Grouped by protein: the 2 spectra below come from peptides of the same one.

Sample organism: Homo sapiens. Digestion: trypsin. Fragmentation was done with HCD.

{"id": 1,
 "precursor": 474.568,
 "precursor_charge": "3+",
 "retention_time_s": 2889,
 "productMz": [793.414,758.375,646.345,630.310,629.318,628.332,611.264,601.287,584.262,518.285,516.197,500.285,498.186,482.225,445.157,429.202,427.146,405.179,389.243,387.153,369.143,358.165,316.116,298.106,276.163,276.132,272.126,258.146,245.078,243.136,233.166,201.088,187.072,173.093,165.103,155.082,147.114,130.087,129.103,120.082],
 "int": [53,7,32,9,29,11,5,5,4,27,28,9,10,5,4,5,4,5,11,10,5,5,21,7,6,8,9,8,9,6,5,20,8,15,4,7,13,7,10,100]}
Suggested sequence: AEADEIFQELEK
Confidence in the match: 99%
Peak labels: 120.082 F immonium | 793.414 y6 | 646.345 y5 | 629.318 y5-NH3 | 516.197 b5 | 518.285 y4 | 316.116 internal EAD | 201.088 b2 | 173.093 a2 | 147.114 y1 | 628.332 y5-H2O | 389.243 y3 | 129.103 y1-H2O | 498.186 b5-H2O | 387.153 b4 | 245.078 internal DE | 272.126 b3 | 258.146 y2-H2O | 187.072 internal AD | 130.087 y1-NH3 | 298.106 internal EAD-H2O | 243.136 internal EI | 369.143 b4-H2O | 358.165 internal DEI | 405.179 internal FQE | 429.202 internal ADEI | 445.157 internal EADE

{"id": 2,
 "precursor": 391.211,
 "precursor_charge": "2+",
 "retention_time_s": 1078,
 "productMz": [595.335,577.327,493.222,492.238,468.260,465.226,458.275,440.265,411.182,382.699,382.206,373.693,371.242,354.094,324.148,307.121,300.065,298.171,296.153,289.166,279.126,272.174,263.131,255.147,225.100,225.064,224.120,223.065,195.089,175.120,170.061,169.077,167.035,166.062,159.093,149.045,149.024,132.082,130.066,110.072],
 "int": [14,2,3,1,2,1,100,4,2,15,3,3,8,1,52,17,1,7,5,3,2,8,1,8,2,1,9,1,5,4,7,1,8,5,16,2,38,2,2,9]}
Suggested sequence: WHSVPR
Confidence in the match: 99%
Peak labels: 458.275 y4 | 324.148 b2 | 159.093 W immonium | 382.699 precursor-NH3++ | 595.335 y5 | 110.072 H immonium | 272.174 y2 | 371.242 y3 | 255.147 y2-NH3 | 298.171 y5++ | 296.153 a2 | 175.120 y1 | 440.265 y4-H2O | 382.206 precursor-H2O++ | 289.166 y5-H2O++ | 577.327 y5-H2O | 225.100 internal HS | 411.182 b3 | 492.238 b4-H2O

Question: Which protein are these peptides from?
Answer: DNA oxidative demethylase ALKBH2 (ALKBH2, Q6NS38).

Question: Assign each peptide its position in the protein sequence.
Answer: AEADEIFQELEK (76-87), WHSVPR (105-110).

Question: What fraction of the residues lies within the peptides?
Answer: 18 of 261 residues, which is 7%.